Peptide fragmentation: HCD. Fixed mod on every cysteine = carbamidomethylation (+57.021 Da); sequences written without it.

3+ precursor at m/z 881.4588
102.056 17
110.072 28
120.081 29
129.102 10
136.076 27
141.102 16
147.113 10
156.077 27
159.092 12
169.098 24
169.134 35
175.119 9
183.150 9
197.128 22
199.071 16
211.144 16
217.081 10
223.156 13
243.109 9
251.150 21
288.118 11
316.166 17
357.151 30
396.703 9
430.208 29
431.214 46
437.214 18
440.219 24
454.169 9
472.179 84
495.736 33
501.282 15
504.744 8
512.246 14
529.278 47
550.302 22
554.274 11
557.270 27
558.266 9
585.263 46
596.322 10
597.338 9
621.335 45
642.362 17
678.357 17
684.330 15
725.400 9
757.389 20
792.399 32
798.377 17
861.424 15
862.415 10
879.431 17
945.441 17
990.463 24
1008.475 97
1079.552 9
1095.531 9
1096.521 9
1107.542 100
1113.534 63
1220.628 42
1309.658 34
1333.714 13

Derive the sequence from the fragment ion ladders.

The precursor is at m/z 881.4588, its charge is 3+, and its neutral mass is 2641.355 Da.

In the y series, reading runs from the C-terminus and begins at water plus a proton (19.018):
y1 156.077: +137.059 = H
y2 243.109: +87.032 = S
y ion 357.151: +114.042 = possibly N, or G + G
y ion 472.179: +115.028 = possibly D
y ion 585.263: +113.084 = L/I
y ion 684.330: +99.067 = V
y ion 798.377: +114.047 = N
y ion 945.441: +147.064 = F
y ion 1113.534: +168.093 = a gap (could be A + P, in either order)
y ion 1309.658: +196.124 = a gap (could be P + V, in either order)
End of the y ladder to MH+: 1332.70 = an unresolved gap

b-ion ladder, read starting at the N-terminus, from a single proton (1.007):
b2 251.150: +250.143 = a gap (could be H + L/I, in either order)
b ion 437.214: +186.064 = a gap (could be W, or A + D, or E + G, in either order)
b ion 550.302: +113.088 = L/I
b ion 621.335: +71.033 = A
b ion 678.357: +57.022 = G
b ion 792.399: +114.042 = N
b ion 879.431: +87.032 = S
b ion 1008.475: +129.044 = E
b ion 1107.542: +99.067 = V
b ion 1220.628: +113.086 = L/I
b ion 1333.714: +113.086 = L/I

These singly charged ions give only part of the sequence: <250.143><186.064>LAGNSEVLL<196.124><168.093>FNVL<115.028><114.042>SH. Any L could be I.

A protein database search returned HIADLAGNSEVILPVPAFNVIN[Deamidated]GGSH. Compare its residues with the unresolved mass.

- HI: calculated 250.143, observed 250.143
- AD: calculated 186.064, observed 186.064
- PV: calculated 196.121, observed 196.124
- PA: calculated 168.090, observed 168.093
- N[Deamidated]: calculated 115.027, observed 115.028
- GG: calculated 114.043, observed 114.042
Its calculated mass is 2641.350 Da, and the precursor gives 2641.355.

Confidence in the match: 99%
Identified fragments:
m/z 156.077: y1
m/z 243.109: y2
m/z 357.151: y4
m/z 472.179: y5
m/z 585.263: y6
m/z 684.330: y7
m/z 798.377: y8
m/z 945.441: y9
m/z 1113.534: y11
m/z 557.270: y11^2+
m/z 1309.658: y13
m/z 251.150: b2
m/z 437.214: b4
m/z 550.302: b5
m/z 621.335: b6
m/z 678.357: b7
m/z 792.399: b8
m/z 396.703: b8^2+
m/z 879.431: b9
m/z 440.219: b9^2+
m/z 1008.475: b10
m/z 504.744: b10^2+
m/z 1107.542: b11
m/z 554.274: b11^2+
m/z 1220.628: b12
m/z 1333.714: b13
m/z 454.169: y5-18
m/z 1095.531: y11-18
m/z 861.424: b9-18
m/z 431.214: b9-18^2+
m/z 990.463: b10-18
m/z 495.736: b10-18^2+
m/z 223.156: a2
m/z 1079.552: a11
m/z 141.102: internal PA-28
m/z 169.098: internal PA
m/z 169.134: internal PV-28
m/z 183.150: internal LP-28
m/z 197.128: internal PV
m/z 199.071: internal SE-18
m/z 211.144: internal LP
m/z 217.081: internal SE
m/z 316.166: internal PAF
m/z 430.208: internal PAFN
m/z 529.278: internal PAFNV
m/z 642.362: internal PAFNVI
m/z 102.056: imm. E
m/z 110.072: imm. H
m/z 120.081: imm. F